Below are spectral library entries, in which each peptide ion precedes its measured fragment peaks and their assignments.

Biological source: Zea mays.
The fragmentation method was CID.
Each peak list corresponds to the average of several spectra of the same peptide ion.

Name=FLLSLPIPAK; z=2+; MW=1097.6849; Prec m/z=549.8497
Mass,I,label
233.160,23,a2
261.155,16,b2
296.191,5,
297.187,4,y3-H2O
298.170,5,y3-NH3
315.197,54,y3
330.175,3,
348.185,2,
374.237,5,b3
379.227,3,int PIPA
383.259,2,
393.243,3,
416.247,1,
428.279,4,y4
443.258,9,b4-H2O
461.267,7,b4
496.341,3,
506.326,3,
525.331,52,y5
540.310,2,
546.359,3,a5
556.340,3,b5-H2O
574.352,2,b5
620.403,2,
638.413,20,y6
653.394,2,b6-H2O
671.405,2,b6
707.435,2,y7-H2O
725.445,75,y7
820.517,4,y8-H2O
838.528,100,y8
951.611,13,y9
Estimated probability: 0.99

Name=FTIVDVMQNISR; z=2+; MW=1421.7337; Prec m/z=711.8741
Mass,I,label
215.135,2,int TI
221.124,10,a2
231.110,11,b2-H2O
249.118,14,b2
317.197,2,
328.181,7,int IVD
344.188,38,b3-H2O
362.203,11,b3
375.221,3,y3
429.229,8,int TIVD
433.274,7,a4
443.256,3,b4-H2O
445.201,4,int VDVM
461.265,8,b4
463.210,7,
489.266,14,y4
490.277,5,y4 isotope
528.296,3,
540.279,3,
558.282,15,b5-H2O
576.291,20,b5
587.803,4,y10(2+)
588.304,4,y10(2+) isotope
617.328,38,y5
657.353,6,b6-H2O
675.358,5,b6
689.314,3,
695.340,4,
702.860,9,prec-H2O(2+)
748.365,79,y6
788.394,4,b7-H2O
847.433,45,y7
849.427,10,
945.438,4,y8-NH3
962.457,100,y8
1014.523,1,
1061.525,75,y9
1161.566,2,b10
1174.610,22,y10
1276.646,3,
Estimated probability: 0.99

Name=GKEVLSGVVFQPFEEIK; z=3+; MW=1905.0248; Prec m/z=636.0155
Mass,I,label
414.228,6,b4
503.203,10,int PFEE
518.276,8,y4
527.313,11,b5
614.344,8,b6
616.289,10,int PFEEI
657.346,10,
671.361,22,b7
735.362,6,
736.375,7,
743.443,4,
752.422,5,b8-H2O
762.394,100,y6
770.427,46,b8
851.487,7,b9-H2O
869.497,38,b9
871.494,7,
872.434,11,y7-H2O
873.429,15,y7-NH3
890.447,13,y7
927.398,6,
1016.562,15,b10
1037.514,16,y8
1038.531,12,y8 isotope
1058.439,13,
Estimated probability: 0.99

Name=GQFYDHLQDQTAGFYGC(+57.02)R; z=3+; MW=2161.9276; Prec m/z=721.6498
Mass,I,label
393.164,6,
401.191,6,
449.718,9,
492.246,16,
498.243,74,
555.226,30,y4
561.247,7,
585.770,7,
616.762,9,b10(2+)
658.279,14,b11-H2O(2+)
658.773,15,b11-NH3(2+)
667.283,20,b11(2+)
680.789,6,
693.797,10,b12-H2O(2+)
702.292,15,y5
704.322,19,
709.363,10,
715.635,9,prec-H2O(3+)
731.314,8,b13(2+)
759.312,100,y6
801.378,33,
822.402,9,
830.347,52,y7
834.368,8,
898.428,37,
915.878,7,y15(2+)
919.398,13,
931.394,28,y8
957.953,6,
980.903,6,y16-NH3(2+)
981.398,8,y16-NH3(2+) isotope
986.468,6,
989.418,39,
991.438,6,
995.477,30,
1006.478,10,
1042.485,8,
1104.466,8,b9
1170.540,36,
1172.551,8,
Estimated probability: 0.99

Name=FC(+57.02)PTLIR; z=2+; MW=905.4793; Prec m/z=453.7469
Mass,I,label
200.135,2,
228.175,1,
234.124,1,
235.115,2,
253.161,2,
259.142,1,
288.195,2,
291.072,1,
292.075,2,
294.172,4,int PTL-H2O
306.210,1,
308.198,1,
312.183,2,int PTL
342.117,1,
359.126,1,
361.123,1,
380.258,1,
384.262,1,
401.282,5,y3
428.269,1,
451.733,2,
461.282,1,
485.302,1,y4-NH3
486.318,1,
502.328,11,y4
504.333,1,
508.267,1,
512.305,2,
524.218,1,
542.263,2,
549.286,2,
555.415,1,
581.370,6,y5-H2O
582.354,7,y5-NH3
584.280,1,
599.379,100,y5
671.308,1,
716.353,1,
733.381,2,
759.414,9,y6
Estimated probability: 0.99